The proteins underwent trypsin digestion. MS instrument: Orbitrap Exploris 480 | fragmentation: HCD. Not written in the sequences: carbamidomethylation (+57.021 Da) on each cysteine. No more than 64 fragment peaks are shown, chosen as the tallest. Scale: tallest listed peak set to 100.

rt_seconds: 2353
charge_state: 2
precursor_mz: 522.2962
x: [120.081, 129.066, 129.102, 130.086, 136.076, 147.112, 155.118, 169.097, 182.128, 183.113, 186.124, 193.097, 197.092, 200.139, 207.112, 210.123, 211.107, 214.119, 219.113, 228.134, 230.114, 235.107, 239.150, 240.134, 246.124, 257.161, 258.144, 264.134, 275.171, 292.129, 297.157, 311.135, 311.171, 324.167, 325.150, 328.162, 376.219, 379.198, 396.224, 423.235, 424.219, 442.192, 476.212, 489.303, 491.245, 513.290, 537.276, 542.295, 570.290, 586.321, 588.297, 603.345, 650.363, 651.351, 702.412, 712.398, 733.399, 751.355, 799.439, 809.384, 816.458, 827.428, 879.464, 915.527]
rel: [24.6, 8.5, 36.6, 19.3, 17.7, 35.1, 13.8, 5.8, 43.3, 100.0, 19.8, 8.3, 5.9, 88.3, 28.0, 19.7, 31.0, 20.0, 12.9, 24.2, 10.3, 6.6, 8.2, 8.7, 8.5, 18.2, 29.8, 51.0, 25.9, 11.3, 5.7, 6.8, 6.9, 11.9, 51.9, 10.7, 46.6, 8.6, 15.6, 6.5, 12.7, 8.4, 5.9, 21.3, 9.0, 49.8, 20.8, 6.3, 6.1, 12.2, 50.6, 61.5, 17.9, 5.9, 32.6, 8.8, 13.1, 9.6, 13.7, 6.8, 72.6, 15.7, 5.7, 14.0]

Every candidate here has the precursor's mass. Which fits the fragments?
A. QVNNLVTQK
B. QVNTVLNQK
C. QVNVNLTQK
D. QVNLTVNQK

Pick C, QVNVNLTQK.

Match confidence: 0.99
Ions assigned:
200.139  a2
816.458  y7
603.345  y5
325.150  b3-NH3
513.290  precursor-H2O++
376.219  y3
129.102  y1-H2O
147.112  y1
702.412  y6
211.107  b2-NH3
258.144  y2-NH3
275.171  y2
228.134  b2
489.303  y4
537.276  b5-H2O
214.119  int VN
186.124  int VN-CO
210.123  b2-H2O
130.086  y1-NH3
257.161  y2-H2O
650.363  b6-H2O
915.527  y8
424.219  b4-NH3
586.321  y5-NH3
324.167  b3-H2O
328.162  int NVN
230.114  int TQ
423.235  b4-H2O
651.351  b6-NH3
879.464  b8-H2O